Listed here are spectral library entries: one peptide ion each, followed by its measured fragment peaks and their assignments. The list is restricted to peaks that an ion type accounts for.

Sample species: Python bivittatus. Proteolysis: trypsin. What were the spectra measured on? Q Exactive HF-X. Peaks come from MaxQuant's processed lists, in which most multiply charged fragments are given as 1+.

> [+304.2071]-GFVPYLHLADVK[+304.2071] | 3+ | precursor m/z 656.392
110.072 = 100 = Imm-H
120.081 = 7 = Imm-F
136.076 = 56 = Imm-Y
223.155 = 12 = int(LH-CO)
233.129 = 5 = int(PY-CO)
251.150 = 15 = int(LH)
261.124 = 7 = int(PY)
305.214 = 9 = tag ion
362.235 = 3 = b1
364.234 = 2 = int(LHL)
374.208 = 2 = int(PYL)
437.215 = 4 = int(HLAD)
451.320 = 29 = y1
481.309 = 3 = a2
509.305 = 22 = b2
511.268 = 2 = int(PYLH)
550.389 = 24 = y2
580.379 = 8 = a3
608.373 = 83 = b3
624.350 = 2 = int(PYLHL)
665.415 = 19 = y3
705.425 = 18 = b4
736.453 = 43 = y4
840.494 = 9 = a5
849.537 = 21 = y5
868.489 = 50 = b5
953.578 = 8 = a6
981.573 = 51 = b6
986.595 = 16 = y6
1090.638 = 5 = a7
1118.632 = 21 = b7
1231.719 = 4 = b8
1359.797 = 6 = y9
1417.779 = 7 = b10
1967.169 = 2 = parent
How sure: confident